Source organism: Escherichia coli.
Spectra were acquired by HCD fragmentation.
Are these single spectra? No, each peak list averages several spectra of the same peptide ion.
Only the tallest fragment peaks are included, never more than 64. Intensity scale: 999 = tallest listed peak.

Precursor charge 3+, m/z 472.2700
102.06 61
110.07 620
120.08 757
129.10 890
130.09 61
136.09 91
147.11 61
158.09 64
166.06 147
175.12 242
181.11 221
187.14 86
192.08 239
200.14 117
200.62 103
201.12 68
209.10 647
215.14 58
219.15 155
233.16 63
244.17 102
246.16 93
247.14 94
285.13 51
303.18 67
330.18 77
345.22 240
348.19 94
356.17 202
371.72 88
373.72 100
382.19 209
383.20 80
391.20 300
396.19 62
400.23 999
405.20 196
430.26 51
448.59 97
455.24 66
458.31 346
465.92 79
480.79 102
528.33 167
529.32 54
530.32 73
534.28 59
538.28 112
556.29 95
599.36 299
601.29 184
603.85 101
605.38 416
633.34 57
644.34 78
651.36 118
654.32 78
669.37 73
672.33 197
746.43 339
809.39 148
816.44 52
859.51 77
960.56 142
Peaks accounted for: 175.12 -> y1, 303.18 -> y3, 400.23 -> y4, 200.62 -> y4++, 528.33 -> y5, 599.36 -> y6, 746.43 -> y7, 373.72 -> y7++, 859.51 -> y8, 430.26 -> y8++, 960.56 -> y9, 480.79 -> y9++, 530.32 -> y10++, 603.85 -> y11++, 448.59 -> y12+++, 209.10 -> b2, 356.17 -> b3, 455.24 -> b4, 556.29 -> b5, 669.37 -> b6, 816.44 -> b7, 158.09 -> y1-NH3, 383.20 -> y4-NH3, 538.28 -> b5-H2O, 651.36 -> b6-H2O, 181.11 -> a2, 187.14 -> internal-TI-CO, 200.14 -> internal-AK, 201.12 -> internal-VT, 215.14 -> internal-TI, 219.15 -> internal-FV-CO, 247.14 -> internal-FV, 285.13 -> internal-HF, 330.18 -> internal-FVT-H2O, 348.19 -> internal-FVT, 110.07 -> Imm-H, 120.08 -> Imm-F
Peptide: AHFVTIFAKPAGR
How sure: firm, 99%
Modified residues: none
Elemental formula: C67H103N19O15
Intensity explained: 60%
Bond coverage: 11 of 12
Protein's organism: Escherichia coli